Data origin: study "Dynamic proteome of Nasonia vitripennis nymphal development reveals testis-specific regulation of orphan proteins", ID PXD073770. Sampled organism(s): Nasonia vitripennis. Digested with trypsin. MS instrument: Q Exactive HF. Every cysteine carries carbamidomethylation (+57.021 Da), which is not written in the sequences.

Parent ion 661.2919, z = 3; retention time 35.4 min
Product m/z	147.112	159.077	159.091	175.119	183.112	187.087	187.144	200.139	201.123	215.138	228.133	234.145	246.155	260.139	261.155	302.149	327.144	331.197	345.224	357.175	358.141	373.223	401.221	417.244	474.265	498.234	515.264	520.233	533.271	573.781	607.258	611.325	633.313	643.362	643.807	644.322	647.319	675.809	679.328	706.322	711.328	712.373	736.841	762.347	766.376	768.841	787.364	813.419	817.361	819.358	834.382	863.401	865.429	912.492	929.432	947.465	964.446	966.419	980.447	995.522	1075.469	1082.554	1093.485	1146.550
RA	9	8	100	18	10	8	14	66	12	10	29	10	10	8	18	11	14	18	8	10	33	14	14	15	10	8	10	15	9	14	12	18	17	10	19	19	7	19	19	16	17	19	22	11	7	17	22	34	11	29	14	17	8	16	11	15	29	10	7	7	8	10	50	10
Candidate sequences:
- GTWTDAGM(ox)SM(ox)VTTHEVAR (confidence 90%)
Molecular formula: C81H128N24O30S2
Bonds covered: 14 of 17
Residues the ladder does not order: G1-T2, G7-M8, S9-M10
Fragment ions:
* 159.077 = b2
* 159.091 = imm W
* 175.119 = y1
* 246.155 = y2
* 327.144 = b3-H2O
* 345.224 = y3
* 474.265 = y4
* 573.781 = y10(2+)
* 611.325 = y5
* 643.807 = y12-CH4SO(2+)
* 675.809 = y12(2+)
* 679.328 = y13-CH4SO(2+)
* 711.328 = y13(2+)
* 712.373 = y6
* 736.841 = y14-CH4SO(2+)
* 768.841 = y14(2+)
* 787.364 = y15-CH4SO(2+)
* 813.419 = y7
* 819.358 = y15(2+)
* 912.492 = y8
* 995.522 = y9-CH4SO
* 1082.554 = y10-CH4SO
* 1146.550 = y10
Apparently also in the isolation window: NIETTELCGGAR, charge 2, m/z 660.82; its peaks: b2 228.133, b3 357.175, y6 633.313, y8 863.401, y9 964.446, b10 1075.469, y10 1093.485